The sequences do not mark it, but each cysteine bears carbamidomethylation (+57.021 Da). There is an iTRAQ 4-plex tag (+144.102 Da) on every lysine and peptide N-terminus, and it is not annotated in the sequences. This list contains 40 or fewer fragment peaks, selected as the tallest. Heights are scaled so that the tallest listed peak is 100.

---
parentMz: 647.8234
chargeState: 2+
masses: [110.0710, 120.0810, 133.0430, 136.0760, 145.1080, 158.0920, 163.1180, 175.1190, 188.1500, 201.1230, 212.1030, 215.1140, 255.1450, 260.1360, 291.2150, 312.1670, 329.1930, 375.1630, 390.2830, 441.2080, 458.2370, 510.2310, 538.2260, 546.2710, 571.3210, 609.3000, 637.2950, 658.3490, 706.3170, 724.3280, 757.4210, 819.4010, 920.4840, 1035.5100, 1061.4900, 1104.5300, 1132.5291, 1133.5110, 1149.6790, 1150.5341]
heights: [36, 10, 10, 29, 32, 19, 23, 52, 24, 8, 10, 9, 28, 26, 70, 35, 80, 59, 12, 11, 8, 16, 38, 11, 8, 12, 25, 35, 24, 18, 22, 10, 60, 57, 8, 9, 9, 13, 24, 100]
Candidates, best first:
* N(deam)DYVSLEGPR (0.99)
Formula: C53[13C]3H87N14[15N]O20; Theoretical neutral mass: 1293.6323 Da; Error: -0.0 ppm; Matched intensity: 65%; Protein's organism: Mus musculus; Observed mass: 1293.632 Da; Order taken from the database: G8-P9
Fragment matches:
136.0760: imm Y
145.1080: intact tag
158.0920: y1-NH3
175.1190: y1
201.1230: int(SL)
255.1450: y2-NH3
260.1360: b1
312.1670: y3-NH3
329.1930: y3
375.1630: b2
441.2080: y4-NH3
458.2370: y4
510.2310: a3
538.2260: b3
571.3210: y5
609.3000: a4
637.2950: b4
658.3490: y6
706.3170: b5-H2O
724.3280: b5
757.4210: y7
819.4010: b6-H2O
920.4840: y8
1035.5100: y9

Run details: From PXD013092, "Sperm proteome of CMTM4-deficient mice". The sample was prepared from Mus musculus. Sample conditions: material: sperm; itraq mix: Cmtm4 knockout and wild type. Digestion enzyme: trypsin. Instrument | Q Exactive.